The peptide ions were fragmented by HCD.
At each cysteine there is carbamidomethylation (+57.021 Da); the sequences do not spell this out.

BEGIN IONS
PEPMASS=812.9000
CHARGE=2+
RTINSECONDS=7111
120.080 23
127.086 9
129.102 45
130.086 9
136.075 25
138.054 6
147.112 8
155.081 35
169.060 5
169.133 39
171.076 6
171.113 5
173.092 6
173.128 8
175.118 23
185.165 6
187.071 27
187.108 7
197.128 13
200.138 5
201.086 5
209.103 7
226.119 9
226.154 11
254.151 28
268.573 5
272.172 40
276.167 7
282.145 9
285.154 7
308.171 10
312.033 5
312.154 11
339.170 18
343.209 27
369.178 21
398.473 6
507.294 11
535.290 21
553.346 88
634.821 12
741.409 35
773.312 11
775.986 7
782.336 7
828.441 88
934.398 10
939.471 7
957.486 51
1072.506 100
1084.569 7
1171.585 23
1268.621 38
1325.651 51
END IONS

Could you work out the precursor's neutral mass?
Subtract 1.00728 from the m/z and multiply the result by 2: 1623.785 Da.

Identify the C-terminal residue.
Arginine, i.e. R.

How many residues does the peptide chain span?
It has 16 residues.

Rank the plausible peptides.
EGIGPVDESGMPIAPR
Certainty: 0.99
Competing matches: none

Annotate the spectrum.
y1	175.118
y2	272.172
y3	343.209
y5	553.346
y7	741.409
y8	828.441
y9	957.486
y10	1072.506
y11	1171.585
y12	1268.621
y12²⁺	634.821
y13	1325.651
b2	187.071
y9-H2O	939.471
b2-H2O	169.060
b3-H2O	282.145
b4-H2O	339.170
b6-H2O	535.290
int GP-CO	127.086
int GP	155.081
int PV-CO	169.133
int GI	171.113
int PV	197.128
int GPV	254.151
int PVD	312.154
int GPVD	369.178

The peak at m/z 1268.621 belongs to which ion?
The peak at m/z 1268.621 belongs to y12, i.e. the last 12 residues (PVDESGMPIAPR), charge 1+.

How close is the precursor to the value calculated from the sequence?
Calculation gives m/z 812.9036, hence an error of -4.4 ppm.

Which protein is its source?
Vinexin (SORBS3, O60504), residues 122 to 137.